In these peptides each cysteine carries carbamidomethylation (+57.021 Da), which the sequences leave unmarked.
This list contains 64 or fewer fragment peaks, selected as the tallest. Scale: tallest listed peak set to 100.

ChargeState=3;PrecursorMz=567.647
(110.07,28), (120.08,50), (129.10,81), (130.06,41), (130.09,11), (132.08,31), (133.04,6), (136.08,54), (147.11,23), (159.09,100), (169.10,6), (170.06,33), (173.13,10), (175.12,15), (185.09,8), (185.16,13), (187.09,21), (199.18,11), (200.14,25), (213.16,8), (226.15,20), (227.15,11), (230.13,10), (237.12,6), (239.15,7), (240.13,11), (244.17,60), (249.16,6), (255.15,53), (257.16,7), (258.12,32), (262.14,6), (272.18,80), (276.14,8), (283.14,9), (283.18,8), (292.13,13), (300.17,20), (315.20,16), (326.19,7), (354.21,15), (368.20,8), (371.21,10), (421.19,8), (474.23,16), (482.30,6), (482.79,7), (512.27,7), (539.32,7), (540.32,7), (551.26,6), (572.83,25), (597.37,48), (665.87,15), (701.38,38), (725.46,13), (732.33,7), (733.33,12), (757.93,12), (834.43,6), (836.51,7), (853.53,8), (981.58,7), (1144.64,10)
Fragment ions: 147.11 (y_1); 244.17 (y_2); 315.20 (y_3); 597.37 (y_6); 725.46 (y_7); 853.53 (y_8); 981.58 (y_9); 1144.64 (y_10); 572.83 (y_10 2+); 665.87 (y_11 2+); 701.38 (y_12 2+); 757.93 (y_13 2+); 300.17 (b_2); 371.21 (b_3); 129.10 (y_1-H2O); 130.09 (y_1-NH3); 226.15 (y_2-H2O); 836.51 (y_8-NH3); 482.79 (y_9-NH3 2+); 272.18 (a_2); 169.10 (int. AP); 230.13 (int. AW-CO); 257.16 (int. QK); 258.12 (int. AW); 283.18 (int. KPG); 292.13 (int. YQ); 354.21 (int. QKP); 421.19 (int. AWY); 136.08 (immonium Y); 159.09 (immonium W)
Proposed peptide: WLAWYQQKPGKAPK
Probability correct: 0.99
Lower-ranked matches: none in contention
Backbone bonds with an ion: 11 of 13; Stretches of unproven order: P9-K11

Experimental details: The sample under study is from Homo sapiens. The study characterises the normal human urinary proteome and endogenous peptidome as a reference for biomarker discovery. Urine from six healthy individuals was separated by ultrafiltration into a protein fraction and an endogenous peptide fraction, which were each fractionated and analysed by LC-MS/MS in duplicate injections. Recorded for this sample: material: urine; clinical group: healthy; extract: protein fraction (ultrafiltration retentate, digested); fraction: fraction 7-9; method: LC-MS/MS, Q Exactive. For these spectra the fragmentation method was HCD.